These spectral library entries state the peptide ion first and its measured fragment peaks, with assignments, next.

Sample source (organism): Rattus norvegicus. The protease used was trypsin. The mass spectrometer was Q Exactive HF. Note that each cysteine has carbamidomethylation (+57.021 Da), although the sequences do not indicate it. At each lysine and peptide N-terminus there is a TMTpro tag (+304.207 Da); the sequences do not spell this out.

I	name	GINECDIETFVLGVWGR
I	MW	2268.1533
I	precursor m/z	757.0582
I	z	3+
#Peak m/z | int | Ion
120.081 | 23 | imm(F)
159.092 | 8 | imm(W)
175.119 | 7 | y(1)
201.123 | 5 | 
213.087 | 5 | 
221.128 | 4 | internal-TF-CO
232.140 | 6 | y(2)
249.123 | 4 | internal-TF
276.065 | 11 | internal-CD
326.171 | 4 | 
362.236 | 9 | b(1)
401.193 | 6 | y(3)-NH3
418.220 | 14 | y(3)
451.320 | 4 | 
475.320 | 21 | b(2)
517.289 | 7 | y(4)
574.310 | 49 | y(5)
589.364 | 26 | b(3)
687.394 | 38 | y(6)
690.411 | 4 | a(4)
701.379 | 3 | b(4)-NH3
718.406 | 44 | b(4)
735.432 | 3 | 
770.399 | 4 | 
786.463 | 28 | y(7)
878.436 | 13 | b(5)
902.453 | 4 | 
933.531 | 23 | y(8)
976.438 | 8 | b(6)-NH3
993.463 | 100 | b(6)
1034.578 | 31 | y(9)
1078.553 | 4 | a(7)
1106.548 | 19 | b(7)
1145.611 | 8 | y(10)-H2O
1163.621 | 29 | y(10)
1235.590 | 9 | b(8)
1276.705 | 4 | y(11)
1318.627 | 15 | b(9)-H2O
1336.637 | 6 | b(9)
1391.734 | 4 | y(12)
Certainty: confident, 99%